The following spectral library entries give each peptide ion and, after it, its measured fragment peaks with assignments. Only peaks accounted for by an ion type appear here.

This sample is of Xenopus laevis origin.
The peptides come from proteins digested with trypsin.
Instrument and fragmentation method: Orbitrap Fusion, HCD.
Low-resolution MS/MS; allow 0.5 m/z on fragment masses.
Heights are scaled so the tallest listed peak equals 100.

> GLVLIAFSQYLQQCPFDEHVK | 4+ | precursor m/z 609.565
120.2 14 F immonium
136.1 38 Y immonium
143.0 47 a2
171.2 26 b2
242.1 12 a3
270.1 34 b3
355.1 100 a4
383.1 26 y3 or b4
436.2 21 y7++
487.8 7 y8++
496.2 6 b5
512.2 10 y4
567.4 8 b6
606.8 19 y10-H2O++
627.1 19 y5
774.3 7 y6
871.3 50 y7
974.3 18 y8
1084.3 5 y9-H2O
1085.4 11 y9-NH3
1102.3 10 y9
1103.4 7 y9 isotope
1230.5 5 y10
1343.6 5 y11
Chance of being right: 0.99

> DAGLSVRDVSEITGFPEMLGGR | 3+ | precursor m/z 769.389
175.1 12 y1
187.0 13 b2
244.0 19 b3
289.2 12 y3
357.1 8 b4
380.3 45 y7++
402.2 10 y4
515.3 13 y5-H2O or a6
533.2 23 y5
565.4 11 b11++
662.3 14 y6
663.3 17 b13-H2O++
672.4 11 b13++
759.3 100 y7
963.4 43 y9
976.0 13 y18++
1060.7 11 y20++
1064.4 22 y10
1129.5 65 b11
1130.5 43 b11 isotope
1242.5 9 b12
1400.6 13 b14
1401.6 8 b14 isotope
Chance of being right: 0.99

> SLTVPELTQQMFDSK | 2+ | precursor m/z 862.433
129.1 13 y1-H2O
173.1 33 a2
201.1 33 b2
234.1 12 y2
284.1 100 b3-H2O
302.1 42 b3
349.2 7 y3
383.2 28 b4-H2O
496.1 6 y4
653.3 8 y11-H2O++
662.4 42 y11++
755.2 6 y6
883.3 8 y7
984.3 15 y8
985.3 8 y8 isotope
1097.4 14 y9
1098.3 9 y9 isotope
1210.6 4 b11-H2O
1226.4 8 y10
1227.5 5 y10 isotope
1305.5 5 y11-H2O
1306.6 9 y11-NH3
1323.5 99 y11
1324.5 97 y11 isotope
Chance of being right: 0.99

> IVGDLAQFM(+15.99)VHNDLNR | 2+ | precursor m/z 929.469
185.1 29 a2
213.2 9 b2
357.2 15 a4
385.1 20 b4
402.2 17 y3
498.3 12 b5
517.2 11 y4
569.2 9 b6
631.2 14 y5
680.8 9 y11++
768.3 24 y6
769.3 13 y6 isotope
867.4 17 y7
1227.5 100 b11
1228.4 25 b11 isotope
Chance of being right: 0.99

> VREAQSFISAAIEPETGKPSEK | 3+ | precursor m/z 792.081
147.0 31 y1
460.3 26 y4
466.5 15 b8++
486.8 66 y9++
580.9 27 b11++
643.6 18 y12++
645.4 26 y6
679.2 21 y13++
746.3 32 y7
818.2 37 b7
896.4 12 y17++
931.5 22 b8
932.5 15 b8 isotope
972.6 100 y9
973.4 63 y9 isotope
1089.4 13 b10
1101.5 51 y10
1102.5 19 y10 isotope
1160.5 46 b11
1214.7 14 y11
1273.8 13 b12
1402.9 32 b13
1403.7 23 b13 isotope
Chance of being right: 0.99